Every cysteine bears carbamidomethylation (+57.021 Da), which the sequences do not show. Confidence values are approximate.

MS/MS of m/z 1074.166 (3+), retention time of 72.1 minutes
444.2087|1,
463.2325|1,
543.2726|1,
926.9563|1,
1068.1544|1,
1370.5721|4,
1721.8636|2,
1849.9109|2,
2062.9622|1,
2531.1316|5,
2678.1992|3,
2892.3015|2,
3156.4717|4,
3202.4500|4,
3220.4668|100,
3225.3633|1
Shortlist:
#1 DTINVFPHISHTVIM[Oxidation]EPDSM[Oxidation]GQFEVGCK, 45%
#2 DTINVFPHISHTVLM[Oxidation]EPDSM[Oxidation]GQFEVGCK, 45%
These differ only by I and L, which have the same mass.
Ions assigned (best match): 463.2325 is y4 | 1370.5721 is y12 | 2531.1316 is y22 | 2678.1992 is y23 | 444.2087 is b4 | 543.2726 is b5 | 1721.8636 is b15 | 1068.1544 is p-18^3+ | 3220.4668 is p

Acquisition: Cleavage enzyme: trypsin. The data come from timsTOF Pro.